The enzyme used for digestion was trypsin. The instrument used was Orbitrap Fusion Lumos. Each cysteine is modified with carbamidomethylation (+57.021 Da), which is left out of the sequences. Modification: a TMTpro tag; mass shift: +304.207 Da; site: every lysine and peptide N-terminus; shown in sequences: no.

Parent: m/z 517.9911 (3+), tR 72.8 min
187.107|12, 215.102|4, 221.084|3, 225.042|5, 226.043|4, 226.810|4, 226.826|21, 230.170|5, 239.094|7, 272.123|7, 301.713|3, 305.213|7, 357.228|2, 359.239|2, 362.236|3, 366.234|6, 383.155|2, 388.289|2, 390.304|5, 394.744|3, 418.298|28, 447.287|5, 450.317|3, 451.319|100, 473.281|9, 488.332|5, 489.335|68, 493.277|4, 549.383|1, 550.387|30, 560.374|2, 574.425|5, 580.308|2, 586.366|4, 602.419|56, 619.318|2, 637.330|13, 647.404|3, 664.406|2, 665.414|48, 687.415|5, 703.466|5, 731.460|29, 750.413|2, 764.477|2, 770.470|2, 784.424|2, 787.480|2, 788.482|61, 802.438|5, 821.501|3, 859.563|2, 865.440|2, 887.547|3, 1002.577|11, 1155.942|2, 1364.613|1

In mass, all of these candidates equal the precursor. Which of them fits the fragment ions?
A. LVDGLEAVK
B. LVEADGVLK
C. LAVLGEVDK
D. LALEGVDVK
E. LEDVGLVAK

Answer: D
Matched b and y ions per candidate: 4 for A, 2 for B, 5 for C, 12 for D and 2 for E.

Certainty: 99%
Explained peaks: 451.319 -> y1, 550.387 -> y2, 665.414 -> y3, 764.477 -> y4, 821.501 -> y5, 418.298 -> b1, 489.335 -> b2, 602.419 -> b3, 731.460 -> b4, 788.482 -> b5, 887.547 -> b6, 1002.577 -> b7, 647.404 -> y3-18, 770.470 -> b5-18, 390.304 -> a1, 574.425 -> a3, 703.466 -> a4, 187.107 -> internal-VD-28, 215.102 -> internal-VD, 272.123 -> internal-GVD, 305.213 -> cleaved tag